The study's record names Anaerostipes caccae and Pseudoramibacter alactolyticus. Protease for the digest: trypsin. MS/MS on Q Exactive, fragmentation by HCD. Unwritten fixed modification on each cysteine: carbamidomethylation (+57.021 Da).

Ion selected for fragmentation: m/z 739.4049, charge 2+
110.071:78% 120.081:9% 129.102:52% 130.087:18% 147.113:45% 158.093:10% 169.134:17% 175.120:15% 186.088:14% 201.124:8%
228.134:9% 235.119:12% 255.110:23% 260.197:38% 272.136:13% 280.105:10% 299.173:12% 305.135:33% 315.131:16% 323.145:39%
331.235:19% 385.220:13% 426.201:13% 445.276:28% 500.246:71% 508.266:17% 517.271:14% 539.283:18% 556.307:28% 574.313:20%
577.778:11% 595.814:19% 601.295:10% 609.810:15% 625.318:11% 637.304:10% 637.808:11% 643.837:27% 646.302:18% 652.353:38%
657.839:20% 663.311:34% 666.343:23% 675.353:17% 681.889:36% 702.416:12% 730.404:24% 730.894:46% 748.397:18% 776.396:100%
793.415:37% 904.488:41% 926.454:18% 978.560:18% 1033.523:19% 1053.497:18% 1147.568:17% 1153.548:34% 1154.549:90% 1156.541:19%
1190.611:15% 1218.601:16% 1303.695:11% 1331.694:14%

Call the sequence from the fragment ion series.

With a charge of 2+, the precursor at m/z 739.4049 amounts to 1476.795 Da as a neutral molecule.

y series, reading in from the C-terminus, initial value water plus a proton (19.018):
y1 147.113: +128.095 = K
y2 260.197: +113.084 = L/I
y3 331.235: +71.038 = A
y4 445.276: +114.041 = N
y5 574.313: +129.037 = E
y6 702.416: +128.103 = K
y8 978.560: +276.144 = a gap consistent with L/I + Y
Subtract the last y ion from the whole peptide (MH+): 499.24 = a gap that this step does not resolve

Beginning at a proton (1.007), read the b ions from the N-terminus:
b2 272.136: +271.129 = a gap consistent with D + R
b3 385.220: +113.084 = L/I
b4 500.246: +115.026 = D
b5 663.311: +163.065 = Y
b6 776.396: +113.085 = L/I
b7 904.488: +128.092 = K
b8 1033.523: +129.035 = E
b9 1147.568: +114.045 = N
b10 1218.601: +71.033 = A
b11 1331.694: +113.093 = L/I
The last b ion falls 128.10 short of MH+ minus water, which corresponds to K

So far the sequence reads <gap 271.129>LDYLKENALK, with masses in place of the unread parts. I and L are not distinguished.

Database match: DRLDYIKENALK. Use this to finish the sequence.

Gap 271.129 -> DR (271.128)
Total: 1476.794 Da calculated, 1476.795 Da from the precursor.

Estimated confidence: firm, 99%
Explained peaks: b(6) (776.396) | b(4) (500.246) | y(1)-H2O (129.102) | prec-NH3++ (730.894) | y(1) (147.113) | b(7) (904.488) | y(2) (260.197) | y(11)++ (681.889) | b(5) (663.311) | y(5)-H2O (556.307) | y(4) (445.276) | prec-H2O++ (730.404) | b(11)++ (666.343) | b(2)-NH3 (255.110) | y(5) (574.313) | b(11)-NH3++ (657.839) | b(8) (1033.523) | y(3) (331.235) | y(1)-NH3 (130.087) | a(6) (748.397) | y(8) (978.560) | b(8)-H2O++ (508.266) | b(9) (1147.568) | internal ENA (315.131) | b(10) (1218.601) | b(10)++ (609.810) | a(10) (1190.611) | b(11) (1331.694) | internal NA (186.088) | b(8)++ (517.271) | b(2) (272.136) | b(3) (385.220) | internal NAL (299.173) | y(6) (702.416) | a(11) (1303.695) | b(10)-NH3++ (601.295) | internal NA-CO (158.093)